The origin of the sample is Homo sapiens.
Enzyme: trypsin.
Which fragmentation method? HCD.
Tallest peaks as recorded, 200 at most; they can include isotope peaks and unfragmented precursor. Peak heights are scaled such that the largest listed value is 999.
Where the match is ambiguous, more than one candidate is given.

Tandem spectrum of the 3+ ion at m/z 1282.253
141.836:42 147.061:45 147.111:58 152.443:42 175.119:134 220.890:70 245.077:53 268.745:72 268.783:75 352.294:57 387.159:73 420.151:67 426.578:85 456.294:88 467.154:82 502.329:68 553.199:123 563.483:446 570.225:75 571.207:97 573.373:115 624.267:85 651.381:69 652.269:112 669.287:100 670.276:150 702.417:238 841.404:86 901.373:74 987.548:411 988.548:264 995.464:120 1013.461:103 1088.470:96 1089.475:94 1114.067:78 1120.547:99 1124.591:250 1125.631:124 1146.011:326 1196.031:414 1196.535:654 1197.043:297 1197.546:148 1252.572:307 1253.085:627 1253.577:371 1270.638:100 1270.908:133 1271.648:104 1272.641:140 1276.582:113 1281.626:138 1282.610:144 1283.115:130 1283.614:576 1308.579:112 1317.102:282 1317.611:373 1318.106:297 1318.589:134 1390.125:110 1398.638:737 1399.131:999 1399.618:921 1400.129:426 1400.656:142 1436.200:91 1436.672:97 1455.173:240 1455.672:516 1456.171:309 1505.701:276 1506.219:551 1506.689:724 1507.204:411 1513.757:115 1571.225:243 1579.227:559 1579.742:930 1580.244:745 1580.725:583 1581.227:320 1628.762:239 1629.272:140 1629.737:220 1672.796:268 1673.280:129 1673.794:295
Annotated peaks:
* 175.12 = y1 +R
* 502.33 = y4 +TLL
* 573.37 = y5 +A
* 702.42 = y6 +E
* 987.55 = y9 +GLD
* 1124.59 = y10 +H
* 995.46 = y17++
* 1088.47 = y19++ +GE
* 1196.03 = y21++ +TN
* 1252.57 = y22++ +L
* 1317.10 = y23++ +E
* 1398.64 = y24++ +Y
* 1455.17 = y25++ +L
* 1505.70 = y26++ +T
* 1579.23 = y27++ +F
* 1628.76 = y28++ +V
* 387.16 = b4
* 1308.58 = y23-NH3++
* 1390.13 = y24-NH3++
* 570.23 = b6-H2O
* 571.21 = b6-NH3
* 669.29 = b7-H2O
* 670.28 = b7-NH3
* 1436.67 = b13-NH3
* 245.08 = ED internal
* 988.55 = y9 iso1
* 1196.54 = y21++ iso1
* 1197.04 = y21++ iso2
* 1197.55 = y21++ iso3
* 1317.61 = y23++ iso1
* 1318.11 = y23++ iso2
* 1399.13 = y24++ iso1
* 1455.67 = y25++ iso1
* 1456.17 = y25++ iso2
* 1629.27 = y28++ iso1
Ranked matches: {"SGQNNSVFTLYELTNGEDTEDEEFHGLDEATLLR as its M+1 isotope": "85%", "another sequence or form": "15%"}
Modified residues: none; Molecular formula: C164H247N43O64; Monoisotopic mass: 3842.7395 Da; Intensity explained: 43%; Protein's organism: Homo sapiens; Neutral mass: 3843.737 Da (M+1 peak); Residues the ladder does not order: S1-N4, N5-S6, T14-N15, G16-E17, D18-F24, G26-D28, T31-L33